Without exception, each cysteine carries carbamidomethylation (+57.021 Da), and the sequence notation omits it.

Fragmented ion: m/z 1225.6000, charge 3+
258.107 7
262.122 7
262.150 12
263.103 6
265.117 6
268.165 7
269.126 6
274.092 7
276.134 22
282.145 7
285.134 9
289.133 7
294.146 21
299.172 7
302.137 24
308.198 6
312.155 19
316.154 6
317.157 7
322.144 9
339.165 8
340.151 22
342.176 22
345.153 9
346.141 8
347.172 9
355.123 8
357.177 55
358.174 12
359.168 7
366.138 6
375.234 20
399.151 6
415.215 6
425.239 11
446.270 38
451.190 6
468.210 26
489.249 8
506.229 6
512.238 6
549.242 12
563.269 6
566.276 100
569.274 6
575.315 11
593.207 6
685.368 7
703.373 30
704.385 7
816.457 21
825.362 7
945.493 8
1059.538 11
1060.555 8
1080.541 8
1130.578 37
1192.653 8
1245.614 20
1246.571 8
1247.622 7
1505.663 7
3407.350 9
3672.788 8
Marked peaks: {"y2 +SR": 262.150, "y3 +L": 375.234, "y4 +A": 446.270, "y5 +E": 575.315, "y6 +Q": 703.373, "y7 +I": 816.457, "y8 +E": 945.493, "y9 +N": 1059.538, "y10 +A": 1130.578, "y11 +D": 1245.614, "y13 +ME": 1505.663, "y6-H2O": 685.368, "internal IDQ": 357.177}
Ranking:
#1 KQVKIDQIEDLQDQLEDMMEDANEIQEALSR - 0.90
Modifications: none
Monoisotopic mass: 3673.7451 Da
Error: +9.0 ppm
Intensity explained: 33%
Protein match: Charged multivesicular body protein 5 (CHMP5, Q9NZZ3)
Protein positions: 121-151
Species: Homo sapiens
Order taken from the database: K1-M18, M19-E20, S30-R31

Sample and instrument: Biological source: Homo sapiens. Fragmentation technique: HCD.